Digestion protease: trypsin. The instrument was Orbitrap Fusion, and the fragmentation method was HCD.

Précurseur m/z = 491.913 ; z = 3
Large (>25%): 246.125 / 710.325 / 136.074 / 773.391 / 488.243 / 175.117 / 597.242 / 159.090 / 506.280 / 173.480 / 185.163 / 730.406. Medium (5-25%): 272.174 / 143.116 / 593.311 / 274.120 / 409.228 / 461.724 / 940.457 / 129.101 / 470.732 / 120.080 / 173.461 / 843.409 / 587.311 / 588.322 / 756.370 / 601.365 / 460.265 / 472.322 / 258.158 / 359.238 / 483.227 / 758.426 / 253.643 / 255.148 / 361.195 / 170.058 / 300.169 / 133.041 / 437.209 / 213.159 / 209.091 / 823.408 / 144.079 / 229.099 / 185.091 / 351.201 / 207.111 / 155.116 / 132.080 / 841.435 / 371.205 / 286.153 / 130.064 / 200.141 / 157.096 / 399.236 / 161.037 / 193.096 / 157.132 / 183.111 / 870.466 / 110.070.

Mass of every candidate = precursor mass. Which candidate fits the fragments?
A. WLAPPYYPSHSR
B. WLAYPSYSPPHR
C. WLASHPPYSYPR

Answer B: WLAYPSYSPPHR. b and y ions that find a matching peak: 3 for A, 11 for B and 4 for C.

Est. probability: 99%
Fragment matches: immonium Y at 136.074, y1 at 175.117, immonium W at 159.090, y4 at 506.280, a2 at 272.174, y5 at 593.311, y3 at 409.228, y8-H2O^2 at 461.724, y8 at 940.457, y8^2 at 470.732, y7 at 843.409, y6 at 756.370, y4^2 at 253.643, b2 at 300.169, b3 at 371.205, immonium H at 110.070